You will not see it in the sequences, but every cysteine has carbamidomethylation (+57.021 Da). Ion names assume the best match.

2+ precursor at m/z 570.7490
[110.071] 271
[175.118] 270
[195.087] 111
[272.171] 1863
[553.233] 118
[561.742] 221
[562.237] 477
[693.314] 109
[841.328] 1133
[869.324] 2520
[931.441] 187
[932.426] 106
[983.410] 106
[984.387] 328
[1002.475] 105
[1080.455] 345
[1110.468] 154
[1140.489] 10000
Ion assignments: 175.118 y1 +R | 272.171 y2 +P | 195.087 b2 +HG | 869.324 b8 | 841.328 a8 | 561.742 p-H2O^2 | 562.237 p-NH3^2 | 1140.489 p | 110.071 imm(H)
Ranking:
  HGNSHQGEPR plus a sodium ion in place of a proton (+21.982 Da), site not determined (confidence 40%)
Neutral mass: 1139.483 Da

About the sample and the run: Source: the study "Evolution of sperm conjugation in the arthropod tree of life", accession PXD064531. Recorded for this sample: organism: Cuerna striata; material: spermatostyles (pooled from several males); extract: SDS-PAGE gel slice, in-gel tryptic digest; fraction: gel slice 4. Protein digestion was performed with trypsin. Recorded on Orbitrap Fusion Lumos.